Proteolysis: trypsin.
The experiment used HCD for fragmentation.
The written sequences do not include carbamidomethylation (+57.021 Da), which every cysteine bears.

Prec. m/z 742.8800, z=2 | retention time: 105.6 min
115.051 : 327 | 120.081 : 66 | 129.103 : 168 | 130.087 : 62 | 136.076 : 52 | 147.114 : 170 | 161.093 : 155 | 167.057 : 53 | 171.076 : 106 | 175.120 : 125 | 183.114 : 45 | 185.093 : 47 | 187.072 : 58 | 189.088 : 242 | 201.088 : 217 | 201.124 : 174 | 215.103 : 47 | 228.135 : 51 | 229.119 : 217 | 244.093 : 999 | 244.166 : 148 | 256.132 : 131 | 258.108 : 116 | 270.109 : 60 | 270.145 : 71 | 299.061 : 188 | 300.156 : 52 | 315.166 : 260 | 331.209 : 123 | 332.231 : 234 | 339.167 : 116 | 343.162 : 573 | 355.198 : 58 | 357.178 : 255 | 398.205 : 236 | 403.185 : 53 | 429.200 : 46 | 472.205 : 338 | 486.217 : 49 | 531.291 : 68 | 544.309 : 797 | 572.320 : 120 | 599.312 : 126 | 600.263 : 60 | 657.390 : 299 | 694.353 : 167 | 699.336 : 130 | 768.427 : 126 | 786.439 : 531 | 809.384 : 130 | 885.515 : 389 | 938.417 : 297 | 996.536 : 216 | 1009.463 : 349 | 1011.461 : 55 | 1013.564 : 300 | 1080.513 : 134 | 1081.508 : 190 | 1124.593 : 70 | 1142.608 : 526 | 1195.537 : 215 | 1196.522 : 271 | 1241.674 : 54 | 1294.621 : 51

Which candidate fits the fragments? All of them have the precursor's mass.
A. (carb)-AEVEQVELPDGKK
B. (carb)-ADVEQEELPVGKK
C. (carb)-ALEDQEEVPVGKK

A. Matched b and y fragment ions: 15 for A, 3 for B and 9 for C.

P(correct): 90%
Fragment annotation:
ion	m/z
b1	115.051
y1-H2O	129.103
y1-NH3	130.087
y1	147.114
EV-CO internal	201.124
QV internal	228.135
EV internal	229.119
b2	244.093
EQ internal	258.108
PDG internal	270.109
a3	315.166
y3	332.231
VEQ-H2O internal	339.167
b3	343.162
VEQ internal	357.178
PDGK internal	398.205
b4	472.205
EVEQ internal	486.217
y5	544.309
b5	600.263
y6	657.390
b6	699.336
y7-H2O	768.427
y7	786.439
y8	885.515
y9-NH3	996.536
y9	1013.564
y10-H2O	1124.593
y10	1142.608
y11	1241.674